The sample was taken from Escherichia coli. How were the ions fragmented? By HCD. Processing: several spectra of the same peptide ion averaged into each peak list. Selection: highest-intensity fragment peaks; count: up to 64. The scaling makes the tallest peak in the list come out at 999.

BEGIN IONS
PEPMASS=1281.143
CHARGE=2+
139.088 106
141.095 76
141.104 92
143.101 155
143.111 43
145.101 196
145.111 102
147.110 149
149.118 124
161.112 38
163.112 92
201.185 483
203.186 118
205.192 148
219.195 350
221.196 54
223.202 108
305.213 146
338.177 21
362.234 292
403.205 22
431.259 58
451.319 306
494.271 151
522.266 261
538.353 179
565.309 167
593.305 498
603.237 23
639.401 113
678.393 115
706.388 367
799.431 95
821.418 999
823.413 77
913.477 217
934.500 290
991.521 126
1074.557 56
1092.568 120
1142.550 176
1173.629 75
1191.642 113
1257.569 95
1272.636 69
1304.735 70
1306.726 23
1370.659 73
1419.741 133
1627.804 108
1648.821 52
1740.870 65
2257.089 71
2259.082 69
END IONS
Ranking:
1. [iTRAQ8plex]-GC[Carbamidomethyl]AIDIGTVIDNDNC[Carbamidomethyl]TSK[iTRAQ8plex] (very high)
Elemental formula: C91[13C]14H177N29[15N]2O38S2
Intensity explained: 66%
Bond coverage: 16 of 17
Protein match: UPF0381 protein YiiS (yiiS, P32162)
Position in protein: 12-29
Species: Escherichia coli
Order not shown by the fragments: N12-D13
Marked peaks: 451.32 (y1 +K[iTRAQ8plex]), 538.35 (y2 +S), 639.40 (y3 +T), 799.43 (y4 +C[Carbamidomethyl]), 913.48 (y5 +N), 1142.55 (y7 +ND), 1257.57 (y8 +D), 1370.66 (y9 +I), 1627.80 (y12 +GTV), 1740.87 (y13 +I), 362.23 (b1 +[iTRAQ8plex]-G), 522.27 (b2 +C[Carbamidomethyl]), 593.31 (b3 +A), 706.39 (b4 +I), 821.42 (b5 +D), 934.50 (b6 +I), 991.52 (b7 +G), 1092.57 (b8 +T), 1191.64 (b9 +V), 1304.74 (b10 +I), 1419.74 (b11 +D), 1648.82 (b13 +ND), 1074.56 (b8-H2O), 1173.63 (b9-H2O), 494.27 (a2), 565.31 (a3), 678.39 (a4), 1272.64 (prec-NH3(2+)), 305.21 (whole tag)